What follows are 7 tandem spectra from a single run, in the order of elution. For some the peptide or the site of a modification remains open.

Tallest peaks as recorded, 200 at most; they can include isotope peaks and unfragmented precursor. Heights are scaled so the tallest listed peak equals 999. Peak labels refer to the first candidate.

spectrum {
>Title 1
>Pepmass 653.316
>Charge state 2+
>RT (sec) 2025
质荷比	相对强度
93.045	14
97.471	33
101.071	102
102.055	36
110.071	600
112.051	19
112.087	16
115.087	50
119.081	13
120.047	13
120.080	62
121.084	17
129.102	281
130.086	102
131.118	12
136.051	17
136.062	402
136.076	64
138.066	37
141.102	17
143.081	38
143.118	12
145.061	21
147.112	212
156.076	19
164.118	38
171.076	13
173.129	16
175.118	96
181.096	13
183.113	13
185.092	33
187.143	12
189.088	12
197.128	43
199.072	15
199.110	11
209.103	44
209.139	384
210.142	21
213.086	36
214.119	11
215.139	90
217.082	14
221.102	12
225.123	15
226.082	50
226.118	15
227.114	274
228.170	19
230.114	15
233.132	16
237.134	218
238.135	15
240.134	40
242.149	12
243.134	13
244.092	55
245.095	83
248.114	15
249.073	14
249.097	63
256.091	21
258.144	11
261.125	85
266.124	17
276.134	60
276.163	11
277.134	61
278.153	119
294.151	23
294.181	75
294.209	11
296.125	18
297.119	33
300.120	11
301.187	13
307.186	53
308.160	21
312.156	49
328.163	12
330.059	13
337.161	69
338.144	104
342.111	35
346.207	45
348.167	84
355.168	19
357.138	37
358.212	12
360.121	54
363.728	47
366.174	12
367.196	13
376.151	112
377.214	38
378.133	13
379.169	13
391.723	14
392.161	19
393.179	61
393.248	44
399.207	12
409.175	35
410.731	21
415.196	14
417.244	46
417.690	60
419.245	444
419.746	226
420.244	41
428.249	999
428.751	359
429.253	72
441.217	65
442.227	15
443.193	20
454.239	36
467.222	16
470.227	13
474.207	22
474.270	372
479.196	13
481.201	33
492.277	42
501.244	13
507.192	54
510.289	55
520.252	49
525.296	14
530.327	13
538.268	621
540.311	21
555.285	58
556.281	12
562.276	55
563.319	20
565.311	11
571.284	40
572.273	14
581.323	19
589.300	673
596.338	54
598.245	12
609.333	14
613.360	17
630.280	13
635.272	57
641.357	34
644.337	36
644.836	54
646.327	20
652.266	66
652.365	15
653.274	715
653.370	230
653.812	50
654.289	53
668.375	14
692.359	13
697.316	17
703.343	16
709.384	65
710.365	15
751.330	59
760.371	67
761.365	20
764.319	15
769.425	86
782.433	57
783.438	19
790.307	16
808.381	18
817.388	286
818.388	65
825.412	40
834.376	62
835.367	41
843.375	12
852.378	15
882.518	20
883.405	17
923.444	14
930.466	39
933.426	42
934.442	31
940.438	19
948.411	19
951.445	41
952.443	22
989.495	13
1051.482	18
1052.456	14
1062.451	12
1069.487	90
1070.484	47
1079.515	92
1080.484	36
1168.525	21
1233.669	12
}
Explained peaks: 428.249 = int(VTVQ), 538.268 = y5-17, 110.071 = H immonium, 209.139 = a2, 227.114 = y2, 237.134 = b2, 338.144 = y3-17, 101.071 = Q immonium, 1079.515 = b10, 1069.487 = y10, 348.167 = b3-18, 429.253 = int(VTVQ) 13C, 337.161 = y3-18, 834.376 = b8-18, 417.690 = b8-18^2+, 751.330 = b7, 555.285 = y5, 1070.484 = y10 13C, 209.103 = y2-18, 933.426 = b9-18, 835.367 = b8-17, 951.445 = b9, 825.412 = y8, 102.055 = E immonium, 454.239 = y4, 481.201 = b4, 934.442 = b9-17, 952.443 = b9 13C, 210.142 = a2 13C, 940.438 = y9, 355.168 = y3, 1051.482 = y10-18, 808.381 = y8-17, 467.222 = b9-18^2+, 852.378 = b8, 238.135 = b2 13C, 1052.456 = y10-17, 366.174 = b3
Top candidate: HVEDGNVTVQHA, very high

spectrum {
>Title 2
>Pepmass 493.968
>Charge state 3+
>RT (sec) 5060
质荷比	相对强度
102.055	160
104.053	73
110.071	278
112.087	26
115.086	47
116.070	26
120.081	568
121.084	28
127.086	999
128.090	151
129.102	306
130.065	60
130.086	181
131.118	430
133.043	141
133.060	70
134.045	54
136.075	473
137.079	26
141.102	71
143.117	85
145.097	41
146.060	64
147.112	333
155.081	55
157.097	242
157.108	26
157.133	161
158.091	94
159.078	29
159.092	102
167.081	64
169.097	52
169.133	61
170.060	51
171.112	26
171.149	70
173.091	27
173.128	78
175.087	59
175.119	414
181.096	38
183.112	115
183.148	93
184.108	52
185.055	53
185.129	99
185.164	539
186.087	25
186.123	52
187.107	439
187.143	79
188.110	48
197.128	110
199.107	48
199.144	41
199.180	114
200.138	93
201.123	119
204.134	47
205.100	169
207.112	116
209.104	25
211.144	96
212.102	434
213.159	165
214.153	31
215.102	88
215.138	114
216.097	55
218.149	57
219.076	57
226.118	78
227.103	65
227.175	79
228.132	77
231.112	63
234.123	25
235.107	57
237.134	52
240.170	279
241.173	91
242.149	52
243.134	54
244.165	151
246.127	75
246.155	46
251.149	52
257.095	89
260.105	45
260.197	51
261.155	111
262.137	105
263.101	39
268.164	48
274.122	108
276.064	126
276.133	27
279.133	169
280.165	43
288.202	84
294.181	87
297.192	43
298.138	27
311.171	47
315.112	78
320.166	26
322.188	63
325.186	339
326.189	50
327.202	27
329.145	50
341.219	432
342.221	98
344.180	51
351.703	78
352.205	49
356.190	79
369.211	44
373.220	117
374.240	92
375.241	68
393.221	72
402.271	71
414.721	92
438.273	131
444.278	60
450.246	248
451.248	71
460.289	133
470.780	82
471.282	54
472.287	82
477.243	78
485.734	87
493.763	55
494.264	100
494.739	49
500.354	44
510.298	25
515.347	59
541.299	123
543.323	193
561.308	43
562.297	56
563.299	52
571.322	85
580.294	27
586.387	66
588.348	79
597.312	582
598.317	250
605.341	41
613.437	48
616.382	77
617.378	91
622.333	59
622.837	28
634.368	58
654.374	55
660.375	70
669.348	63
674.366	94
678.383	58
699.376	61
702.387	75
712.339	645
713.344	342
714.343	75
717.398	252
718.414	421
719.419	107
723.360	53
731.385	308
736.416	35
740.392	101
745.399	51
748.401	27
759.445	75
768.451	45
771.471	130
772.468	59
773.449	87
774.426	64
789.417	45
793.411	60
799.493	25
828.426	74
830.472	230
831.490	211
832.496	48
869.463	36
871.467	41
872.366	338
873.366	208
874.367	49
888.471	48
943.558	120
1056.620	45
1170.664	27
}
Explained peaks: 185.164 = a2, 147.112 = y1, 129.102 = y1-18, 717.398 = y6, 830.472 = y7, 130.086 = y1-17, 213.159 = b2, 102.055 = E immonium, 460.289 = y4, 943.558 = y8, 201.123 = y2-17, 200.138 = y2-18, 571.322 = y5-17, 472.287 = y8^2+, 588.348 = y5, 699.376 = y6-18, 634.368 = y11^2+, 218.149 = y2, 1170.664 = y10
Top candidate: IVPNILLEQGK[Carbamidomethyl]AK, low

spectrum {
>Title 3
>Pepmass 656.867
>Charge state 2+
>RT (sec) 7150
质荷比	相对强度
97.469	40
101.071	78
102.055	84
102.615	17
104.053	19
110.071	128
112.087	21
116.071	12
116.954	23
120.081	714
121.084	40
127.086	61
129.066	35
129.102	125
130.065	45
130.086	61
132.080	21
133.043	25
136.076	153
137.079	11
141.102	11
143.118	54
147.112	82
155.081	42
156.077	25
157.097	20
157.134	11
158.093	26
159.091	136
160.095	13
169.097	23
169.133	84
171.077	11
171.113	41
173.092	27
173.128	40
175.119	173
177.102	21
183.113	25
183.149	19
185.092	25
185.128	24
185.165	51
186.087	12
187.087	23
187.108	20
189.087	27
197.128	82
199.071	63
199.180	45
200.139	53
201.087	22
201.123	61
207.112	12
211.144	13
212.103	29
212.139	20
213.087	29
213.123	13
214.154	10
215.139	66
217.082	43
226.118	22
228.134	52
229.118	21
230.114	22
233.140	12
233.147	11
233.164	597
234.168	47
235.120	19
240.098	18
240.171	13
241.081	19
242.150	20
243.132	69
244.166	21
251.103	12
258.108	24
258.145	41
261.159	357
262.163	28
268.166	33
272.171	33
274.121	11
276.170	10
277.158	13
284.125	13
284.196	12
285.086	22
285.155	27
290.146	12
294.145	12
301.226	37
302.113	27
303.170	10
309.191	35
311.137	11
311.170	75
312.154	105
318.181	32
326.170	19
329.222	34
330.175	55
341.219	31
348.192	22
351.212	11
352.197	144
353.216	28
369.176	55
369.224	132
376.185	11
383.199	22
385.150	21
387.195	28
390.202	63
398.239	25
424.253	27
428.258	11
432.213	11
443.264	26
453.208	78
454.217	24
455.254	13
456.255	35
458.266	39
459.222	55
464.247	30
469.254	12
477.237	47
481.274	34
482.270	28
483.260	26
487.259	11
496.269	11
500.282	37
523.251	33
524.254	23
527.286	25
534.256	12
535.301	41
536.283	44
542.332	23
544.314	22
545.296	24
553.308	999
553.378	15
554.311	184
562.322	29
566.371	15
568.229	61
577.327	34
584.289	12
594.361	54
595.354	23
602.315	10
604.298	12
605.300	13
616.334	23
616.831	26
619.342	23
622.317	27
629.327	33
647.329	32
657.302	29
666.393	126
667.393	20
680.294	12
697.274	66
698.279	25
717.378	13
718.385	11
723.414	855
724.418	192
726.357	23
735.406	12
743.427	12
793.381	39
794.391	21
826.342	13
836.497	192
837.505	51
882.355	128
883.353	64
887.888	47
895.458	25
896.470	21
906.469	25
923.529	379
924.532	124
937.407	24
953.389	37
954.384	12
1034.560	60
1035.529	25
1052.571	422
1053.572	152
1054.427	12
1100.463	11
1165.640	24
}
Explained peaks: 553.308 = y5, 723.414 = y7, 120.081 = F immonium, 233.164 = a2, 1052.571 = y10, 923.529 = y9, 261.159 = b2, 724.418 = y7 13C, 836.497 = y8, 554.311 = y5 13C, 175.119 = y1, 1053.572 = y10 13C, 352.197 = y3-17, 369.224 = y3, 666.393 = y6, 924.532 = y9 13C, 102.055 = E immonium, 243.132 = int(LE), 215.139 = int(LE-28), 199.071 = int(ES-18), 390.202 = b3, 201.123 = int(SL), 1034.560 = y10-18, 459.222 = b4-18, 143.118 = int(LG-28), 837.505 = y8 13C, 234.168 = a2 13C, 477.237 = b4, 536.283 = y5-17, 217.082 = int(ES), 258.145 = int(SLG), 535.301 = y5-18, 171.113 = int(LG), 121.084 = F immonium 13C, 173.128 = int(SL-28), 456.255 = y4, 272.171 = y2, 629.327 = b6-18, 268.166 = int(GLP), 262.163 = b2 13C, 189.087 = int(ES-28), 158.093 = y1-17, 185.092 = int(PS), 183.113 = int(SL-18), 112.087 = R-17 immonium, 667.393 = y6 13C, 157.097 = int(PS-28), 183.149 = int(LP-28), 211.144 = int(LP), 284.196 = int(LGL), 351.212 = y3-18
Top candidate: FLESLGLPSPPR, very high

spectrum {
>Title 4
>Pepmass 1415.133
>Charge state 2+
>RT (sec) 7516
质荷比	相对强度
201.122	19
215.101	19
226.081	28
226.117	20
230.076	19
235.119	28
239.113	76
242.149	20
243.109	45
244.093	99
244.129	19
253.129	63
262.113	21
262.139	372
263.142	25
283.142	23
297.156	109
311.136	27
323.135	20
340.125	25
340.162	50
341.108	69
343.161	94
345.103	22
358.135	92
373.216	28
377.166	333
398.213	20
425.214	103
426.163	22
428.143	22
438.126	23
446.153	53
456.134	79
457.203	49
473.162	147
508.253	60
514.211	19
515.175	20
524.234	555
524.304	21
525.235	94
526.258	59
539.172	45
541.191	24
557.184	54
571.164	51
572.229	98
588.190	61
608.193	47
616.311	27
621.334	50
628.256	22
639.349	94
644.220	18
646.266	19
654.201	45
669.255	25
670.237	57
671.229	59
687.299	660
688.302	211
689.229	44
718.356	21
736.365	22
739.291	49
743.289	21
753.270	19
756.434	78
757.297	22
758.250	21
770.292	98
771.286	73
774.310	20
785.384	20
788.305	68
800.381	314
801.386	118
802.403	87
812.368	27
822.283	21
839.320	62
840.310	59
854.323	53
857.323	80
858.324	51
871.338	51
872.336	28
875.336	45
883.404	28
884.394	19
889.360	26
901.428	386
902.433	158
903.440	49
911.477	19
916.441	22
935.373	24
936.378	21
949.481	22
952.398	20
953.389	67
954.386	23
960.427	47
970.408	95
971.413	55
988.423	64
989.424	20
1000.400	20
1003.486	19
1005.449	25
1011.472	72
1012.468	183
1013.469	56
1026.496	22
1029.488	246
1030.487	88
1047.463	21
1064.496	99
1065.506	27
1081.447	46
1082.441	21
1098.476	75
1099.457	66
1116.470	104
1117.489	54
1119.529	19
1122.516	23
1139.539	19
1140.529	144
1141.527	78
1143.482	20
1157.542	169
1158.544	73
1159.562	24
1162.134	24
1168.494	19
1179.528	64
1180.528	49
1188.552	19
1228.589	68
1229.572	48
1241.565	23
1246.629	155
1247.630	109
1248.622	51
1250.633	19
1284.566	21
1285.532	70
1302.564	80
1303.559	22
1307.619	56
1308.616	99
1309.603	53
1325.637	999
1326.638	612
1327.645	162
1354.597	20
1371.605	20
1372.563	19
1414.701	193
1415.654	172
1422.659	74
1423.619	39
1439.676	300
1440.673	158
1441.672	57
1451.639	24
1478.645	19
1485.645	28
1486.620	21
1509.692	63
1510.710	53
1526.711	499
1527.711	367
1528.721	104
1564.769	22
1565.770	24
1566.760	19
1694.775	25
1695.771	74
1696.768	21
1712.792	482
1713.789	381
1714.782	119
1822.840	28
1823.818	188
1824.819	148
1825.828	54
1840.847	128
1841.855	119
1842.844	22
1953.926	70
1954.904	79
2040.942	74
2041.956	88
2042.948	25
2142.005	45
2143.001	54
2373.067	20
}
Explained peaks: 1325.637 = y11, 687.299 = y5, 1326.638 = y11 13C, 524.234 = y4, 1526.711 = y13, 1712.792 = y14, 901.428 = y7, 1713.789 = y14 13C, 262.139 = y2, 1527.711 = y13 13C, 377.166 = y3, 800.381 = y6, 1439.676 = y12, 1029.488 = y8, 688.302 = y5 13C, 1823.818 = y15-17, 1012.468 = y8-17, 1157.542 = y9, 1327.645 = y11 13C2, 902.433 = y7 13C, 1440.673 = y12 13C, 1824.819 = y15-17 13C, 473.162 = int(DQND), 1140.529 = y9-17, 1840.847 = y15, 1714.782 = y14 13C2, 1841.855 = y15 13C, 801.386 = y6 13C, 297.156 = int(PAQ), 1528.721 = y13 13C2, 1116.470 = b10, 425.214 = int(PAQQ), 244.093 = int(DQ), 1308.616 = y11-17, 770.292 = b7-18, 572.229 = b5, 970.408 = b9-18, 639.349 = int(PAQQTL), 525.235 = y4 13C, 343.161 = b3, 358.135 = int(DQN), 1030.487 = y8 13C, 857.323 = b8-18, 1302.564 = b11, 1141.527 = y9-17 13C, 1098.476 = b10-18, 1422.659 = y12-17, 1695.771 = y14-17, 1158.544 = y9 13C, 1011.472 = y8-18, 1285.532 = b11-17, 1953.926 = y16, 788.305 = b7, 1228.589 = y10, 1099.457 = b10-17, 988.423 = b9, 1509.692 = y13-17, 526.258 = int(PAQQT), 1441.672 = y12 13C2, 670.237 = b6-17, 1307.619 = y11-18, 1013.469 = y8-17 13C, 971.413 = b9-18 13C, 1825.828 = y15-17 13C2, 446.153 = int(NDN[Deamidated]T), 858.324 = b8-18 13C, 903.440 = y7 13C2, 457.203 = b4, 960.427 = a9, 875.336 = b8, 243.109 = int(QN), 1822.840 = y15-18, 311.136 = int(YF), 1694.775 = y14-18, 263.142 = y2 13C, 541.191 = int(YFDD), 283.142 = int(NPA), 426.163 = int(YFD), 1842.844 = y15 13C2, 1303.559 = b11 13C, 345.103 = int(NDN[Deamidated]), 1696.768 = y14-17 13C, 989.424 = b9 13C, 242.149 = int(LQ), 244.129 = y2-18, 215.101 = b2, 1372.563 = b12-17, 884.394 = y7-17, 1139.539 = y9-18, 230.076 = int(ND), 201.122 = int(SL)
Top candidate: VDQNDN[Deamidated]TSLQWSNPAQQTLYFDDK picked at isotope +1, high

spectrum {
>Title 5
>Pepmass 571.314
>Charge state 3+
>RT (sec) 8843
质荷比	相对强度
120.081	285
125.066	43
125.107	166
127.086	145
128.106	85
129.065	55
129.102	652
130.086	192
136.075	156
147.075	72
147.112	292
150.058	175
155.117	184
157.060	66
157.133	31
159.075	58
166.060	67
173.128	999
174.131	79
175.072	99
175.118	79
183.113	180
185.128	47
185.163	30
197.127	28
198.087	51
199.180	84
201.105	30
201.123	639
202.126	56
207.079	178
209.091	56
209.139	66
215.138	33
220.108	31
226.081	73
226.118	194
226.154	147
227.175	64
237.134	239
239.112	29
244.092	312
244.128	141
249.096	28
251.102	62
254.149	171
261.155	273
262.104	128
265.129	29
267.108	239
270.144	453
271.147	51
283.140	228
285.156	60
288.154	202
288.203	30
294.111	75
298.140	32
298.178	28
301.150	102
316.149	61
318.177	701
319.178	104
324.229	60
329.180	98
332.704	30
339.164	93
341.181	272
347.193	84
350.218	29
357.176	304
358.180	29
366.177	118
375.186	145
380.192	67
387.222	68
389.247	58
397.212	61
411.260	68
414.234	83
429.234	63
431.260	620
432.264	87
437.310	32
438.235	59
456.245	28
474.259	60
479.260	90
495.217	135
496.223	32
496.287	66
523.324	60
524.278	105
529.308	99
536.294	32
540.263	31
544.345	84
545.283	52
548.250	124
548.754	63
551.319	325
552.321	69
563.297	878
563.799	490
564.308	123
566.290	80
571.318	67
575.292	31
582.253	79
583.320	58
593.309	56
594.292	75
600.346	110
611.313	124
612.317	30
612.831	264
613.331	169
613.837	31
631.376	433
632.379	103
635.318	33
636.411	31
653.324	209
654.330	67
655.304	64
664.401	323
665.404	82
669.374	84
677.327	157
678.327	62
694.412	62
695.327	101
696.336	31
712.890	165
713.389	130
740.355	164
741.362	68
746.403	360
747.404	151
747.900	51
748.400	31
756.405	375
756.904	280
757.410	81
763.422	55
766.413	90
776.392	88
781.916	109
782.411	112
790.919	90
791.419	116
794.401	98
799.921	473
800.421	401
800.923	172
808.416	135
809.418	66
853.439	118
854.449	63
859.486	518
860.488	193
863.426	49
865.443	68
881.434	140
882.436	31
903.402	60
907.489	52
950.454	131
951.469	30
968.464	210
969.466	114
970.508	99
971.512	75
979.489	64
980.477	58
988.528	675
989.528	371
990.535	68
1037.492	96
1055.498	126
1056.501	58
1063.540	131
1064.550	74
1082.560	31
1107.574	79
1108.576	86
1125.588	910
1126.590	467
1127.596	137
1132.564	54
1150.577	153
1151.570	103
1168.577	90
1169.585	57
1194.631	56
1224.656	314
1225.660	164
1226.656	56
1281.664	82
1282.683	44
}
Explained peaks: 173.128 = a2, 1125.588 = y10, 563.297 = y10^2+, 318.177 = y3, 988.528 = y9, 129.102 = y1-18, 201.123 = b2, 431.260 = y4, 859.486 = y8, 563.799 = y10^2+ 13C, 799.921 = y15^2+, 1126.590 = y10 13C, 270.144 = b3-18, 631.376 = y6, 800.421 = y15^2+ 13C, 756.405 = y14^2+, 989.528 = y9 13C, 746.403 = y7, 1224.656 = y11, 244.092 = int(SSS-18), 357.176 = b4-18, 147.112 = y1, 756.904 = y14^2+ 13C, 261.155 = y2, 612.831 = y11^2+, 237.134 = int(VH), 267.108 = int(HE), 288.154 = b3, 860.488 = y8 13C, 130.086 = y1-17, 183.113 = b2-18, 800.923 = y15^2+ 13C2, 613.331 = y11^2+ 13C, 712.890 = y13^2+, 1225.660 = y11 13C, 1150.577 = b11-18, 747.404 = y7 13C, 375.186 = b4, 244.128 = y2-17, 1127.596 = y10 13C2, 495.217 = int(HEID), 1063.540 = b10-18, 713.389 = y13^2+ 13C, 262.104 = int(SSS), 853.439 = b8, 366.177 = int(VHE), 791.419 = y15-18^2+ 13C, 319.178 = y3 13C, 632.379 = y6 13C, 1151.570 = b11-18 13C, 301.150 = y3-17, 175.072 = int(SS), 790.919 = y15-18^2+, 479.260 = int(IVHE), 1168.577 = b11, 432.264 = y4 13C, 1108.576 = y10-18 13C, 347.193 = a4, 199.180 = int(IL-28), 669.374 = y12^2+, 544.345 = y5, 414.234 = y4-17, 1281.664 = b12, 757.410 = y14^2+ 13C2, 174.131 = a2 13C, 1107.574 = y10-18, 1064.550 = b10-18 13C, 147.075 = int(SS-28), 990.535 = y9 13C2, 387.222 = int(SSIV), 380.192 = int(HEI), 209.139 = int(VH-28), 157.060 = int(SS-18), 227.175 = int(IL), 429.234 = int(IDSI), 854.449 = b8 13C, 316.149 = int(IDS), 285.156 = int(LGN), 1169.585 = b11 13C, 202.126 = b2 13C, 1226.656 = y11 13C2, 271.147 = b3-18 13C, 298.140 = int(IDS-18), 496.223 = int(HEID) 13C, 613.837 = y11^2+ 13C2, 239.112 = int(HE-28), 358.180 = b4-18 13C, 350.218 = int(IVH), 249.096 = int(HE-18)
Top candidate: LSSSIVHEIDSILGNK, very high

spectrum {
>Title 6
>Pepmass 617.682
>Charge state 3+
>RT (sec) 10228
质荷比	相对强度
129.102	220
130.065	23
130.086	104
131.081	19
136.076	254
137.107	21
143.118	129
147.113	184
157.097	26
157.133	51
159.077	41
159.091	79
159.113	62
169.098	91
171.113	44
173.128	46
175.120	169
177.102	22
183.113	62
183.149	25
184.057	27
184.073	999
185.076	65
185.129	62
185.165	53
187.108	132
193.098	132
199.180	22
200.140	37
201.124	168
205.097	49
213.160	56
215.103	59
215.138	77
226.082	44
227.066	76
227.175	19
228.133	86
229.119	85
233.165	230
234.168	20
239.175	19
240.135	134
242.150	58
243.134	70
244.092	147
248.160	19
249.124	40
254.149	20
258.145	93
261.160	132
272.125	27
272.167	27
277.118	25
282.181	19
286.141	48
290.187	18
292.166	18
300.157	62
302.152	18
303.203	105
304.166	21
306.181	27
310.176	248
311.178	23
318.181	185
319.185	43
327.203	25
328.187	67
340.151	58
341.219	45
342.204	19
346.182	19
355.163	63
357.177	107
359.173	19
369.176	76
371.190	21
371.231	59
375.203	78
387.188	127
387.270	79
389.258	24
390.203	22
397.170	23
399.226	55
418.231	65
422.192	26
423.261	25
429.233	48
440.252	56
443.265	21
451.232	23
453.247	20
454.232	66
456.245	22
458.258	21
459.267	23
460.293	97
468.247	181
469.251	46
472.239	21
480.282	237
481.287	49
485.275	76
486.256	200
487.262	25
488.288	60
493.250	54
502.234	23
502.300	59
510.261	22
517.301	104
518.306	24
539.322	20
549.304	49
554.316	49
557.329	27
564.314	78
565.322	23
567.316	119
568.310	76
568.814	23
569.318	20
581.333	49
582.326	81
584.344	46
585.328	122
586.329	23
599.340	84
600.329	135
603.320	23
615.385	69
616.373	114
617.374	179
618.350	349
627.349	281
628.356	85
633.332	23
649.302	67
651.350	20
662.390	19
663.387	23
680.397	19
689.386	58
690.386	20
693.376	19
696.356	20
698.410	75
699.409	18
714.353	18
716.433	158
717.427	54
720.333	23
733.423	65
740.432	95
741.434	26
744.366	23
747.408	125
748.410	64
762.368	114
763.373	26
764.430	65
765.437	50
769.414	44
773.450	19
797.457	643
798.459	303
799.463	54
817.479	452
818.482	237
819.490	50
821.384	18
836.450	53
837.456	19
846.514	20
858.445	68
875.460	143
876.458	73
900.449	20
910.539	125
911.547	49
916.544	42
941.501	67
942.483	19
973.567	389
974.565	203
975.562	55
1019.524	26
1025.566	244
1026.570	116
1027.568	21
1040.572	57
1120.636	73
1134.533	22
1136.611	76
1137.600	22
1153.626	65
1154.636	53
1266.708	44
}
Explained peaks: 797.457 = y7, 798.459 = y7 13C, 627.349 = y5, 136.076 = Y immonium, 310.176 = y2, 1025.566 = y9, 480.282 = y4, 129.102 = y1-18, 486.256 = b5, 318.181 = int(GLF), 147.113 = y1, 468.247 = b5-18, 240.135 = b3-18, 187.108 = b2, 387.188 = int(SALN[Deamidated]), 910.539 = y8, 585.328 = b6, 567.316 = b6-18, 1026.570 = y9 13C, 357.177 = int(LQD), 130.086 = y1-17, 740.432 = y6, 258.145 = b3, 169.098 = b2-18, 628.356 = y5 13C, 375.203 = int(GLFG), 568.310 = y10-18^2+, 1136.611 = y10-17, 698.410 = b7, 328.187 = int(LN[Deamidated]V), 941.501 = b9, 1153.626 = y10, 159.113 = a2, 300.157 = int(ALN[Deamidated]), 371.231 = b4, 399.226 = int(ALN[Deamidated]V), 799.463 = y7 13C2, 1154.636 = y10 13C, 911.547 = y8 13C, 481.287 = y4 13C, 286.141 = int(DLG), 469.251 = b5-18 13C, 341.219 = int(VLQ), 1266.708 = y11, 319.185 = int(GLF) 13C, 557.329 = a6, 741.434 = y6 13C, 423.261 = y3, 487.262 = b5 13C, 586.329 = b6 13C, 311.178 = y2 13C, 568.814 = y10-18^2+ 13C, 456.245 = int(N[Deamidated]VLQ), 1027.568 = y9 13C2, 458.258 = a5, 569.318 = y10-18^2+ 13C2, 680.397 = b7-18, 292.166 = y2-18, 699.409 = b7 13C
Top candidate: VSALN[Deamidated]VLQDLGLFGLYK, very high

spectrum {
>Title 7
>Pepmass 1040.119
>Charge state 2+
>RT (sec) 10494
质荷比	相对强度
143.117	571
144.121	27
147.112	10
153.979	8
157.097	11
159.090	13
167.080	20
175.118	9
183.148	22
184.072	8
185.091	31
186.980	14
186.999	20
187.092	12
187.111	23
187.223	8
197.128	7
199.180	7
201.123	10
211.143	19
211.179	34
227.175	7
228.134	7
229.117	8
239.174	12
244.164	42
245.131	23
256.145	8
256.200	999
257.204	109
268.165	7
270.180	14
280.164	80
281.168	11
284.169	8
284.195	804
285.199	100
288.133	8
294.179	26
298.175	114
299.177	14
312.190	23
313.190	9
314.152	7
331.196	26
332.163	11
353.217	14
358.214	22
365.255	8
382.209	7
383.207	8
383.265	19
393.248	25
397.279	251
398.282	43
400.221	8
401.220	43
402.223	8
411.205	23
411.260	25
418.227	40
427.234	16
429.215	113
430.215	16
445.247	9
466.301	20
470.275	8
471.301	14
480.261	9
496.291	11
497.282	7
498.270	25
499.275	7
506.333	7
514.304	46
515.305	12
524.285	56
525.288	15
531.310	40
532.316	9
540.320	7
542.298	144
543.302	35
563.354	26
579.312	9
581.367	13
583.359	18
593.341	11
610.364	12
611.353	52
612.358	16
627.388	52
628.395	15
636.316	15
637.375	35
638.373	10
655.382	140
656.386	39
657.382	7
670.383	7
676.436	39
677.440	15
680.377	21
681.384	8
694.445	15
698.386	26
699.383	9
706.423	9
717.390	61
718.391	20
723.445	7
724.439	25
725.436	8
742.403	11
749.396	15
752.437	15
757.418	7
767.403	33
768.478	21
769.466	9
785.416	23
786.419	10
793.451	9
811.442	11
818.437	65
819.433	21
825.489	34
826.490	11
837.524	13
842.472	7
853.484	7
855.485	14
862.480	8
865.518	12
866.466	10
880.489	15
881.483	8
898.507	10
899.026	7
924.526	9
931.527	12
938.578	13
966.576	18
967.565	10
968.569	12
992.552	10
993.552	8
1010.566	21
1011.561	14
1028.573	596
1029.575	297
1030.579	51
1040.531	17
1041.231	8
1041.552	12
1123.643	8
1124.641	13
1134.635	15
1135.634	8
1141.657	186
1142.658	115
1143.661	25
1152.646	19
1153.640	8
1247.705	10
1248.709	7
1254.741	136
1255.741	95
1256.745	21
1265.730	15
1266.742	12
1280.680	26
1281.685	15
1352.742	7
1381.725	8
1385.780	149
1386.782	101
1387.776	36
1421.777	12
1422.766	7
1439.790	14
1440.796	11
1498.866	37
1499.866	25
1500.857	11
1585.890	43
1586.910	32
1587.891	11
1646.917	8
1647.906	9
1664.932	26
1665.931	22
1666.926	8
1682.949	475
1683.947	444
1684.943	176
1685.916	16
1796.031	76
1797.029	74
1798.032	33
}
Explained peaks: 256.200 = a2, 284.195 = b2, 1028.573 = y9, 143.117 = a1, 1682.949 = y15, 1683.947 = y15 13C, 1029.575 = y9 13C, 397.279 = b3, 1141.657 = y10, 1684.943 = y15 13C2, 1385.780 = y12, 542.298 = int(PSLML), 655.382 = int(PSLMLL), 1254.741 = y11, 1142.658 = y10 13C, 298.175 = int(LPS), 429.215 = int(PSLM), 257.204 = a2 13C, 1386.782 = y12 13C, 285.199 = b2 13C, 1255.741 = y11 13C, 280.164 = int(LPS-18), 1796.031 = y16, 1797.029 = y16 13C, 818.437 = y7, 717.390 = y6, 611.353 = int(PLTWL), 1030.579 = y9 13C2, 514.304 = int(LTWL), 398.282 = b3 13C, 1585.890 = y14, 244.164 = y2, 418.227 = y4, 531.310 = y5, 676.436 = b6-18, 656.386 = int(PSLMLL) 13C, 1498.866 = y13, 1387.776 = y12 13C2, 543.302 = int(PSLML) 13C, 825.489 = b7, 1798.032 = y16 13C2, 185.091 = int(PS), 144.121 = a1 13C, 1664.932 = y15-18, 331.196 = y3, 563.354 = b5-18, 294.179 = int(PLT-18), 698.386 = int(PLTWLS), 498.270 = int(PLTW), 411.260 = int(ILPS), 1499.866 = y13 13C, 1143.661 = y10 13C2, 245.131 = int(LM), 312.190 = int(PLT), 183.148 = int(LP-28), 1665.931 = y15-18 13C, 358.214 = int(LML), 1010.566 = y9-18, 1256.745 = y11 13C2, 718.391 = y6 13C, 167.080 = int(PS-18), 211.143 = int(LP), 430.215 = int(PSLM) 13C, 612.358 = int(PLTWL) 13C, 694.445 = b6, 677.440 = b6-18 13C, 1011.561 = y9-18 13C, 471.301 = int(LMLL), 299.177 = int(LPS) 13C, 581.367 = b5, 159.090 = W immonium, 938.578 = b8, 515.305 = int(LTWL) 13C, 931.527 = y8, 1500.857 = y13 13C2, 826.490 = b7 13C, 332.163 = int(SLM), 281.168 = int(LPS-18) 13C, 157.097 = int(PS-28), 201.123 = int(SL), 147.112 = y1, 532.316 = y5 13C, 445.247 = int(SLML), 313.190 = int(PLT) 13C, 699.383 = int(PLTWLS) 13C, 793.451 = y14^2+, 288.133 = int(TW), 400.221 = y4-18, 1666.926 = y15-18 13C2, 1123.643 = y10-18, 499.275 = int(PLTW) 13C, 314.152 = int(SLM-18), 199.180 = int(IL-28), 227.175 = int(IL)
Top candidate: [Carbamidomethyl]-IILPSLMLLPLTWLSSPK, moderate

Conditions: Species sampled: Mus musculus. The sample: genotype: wild type. Peptides were generated by digestion with trypsin. Data were collected with HCD fragmentation on Q Exactive Plus.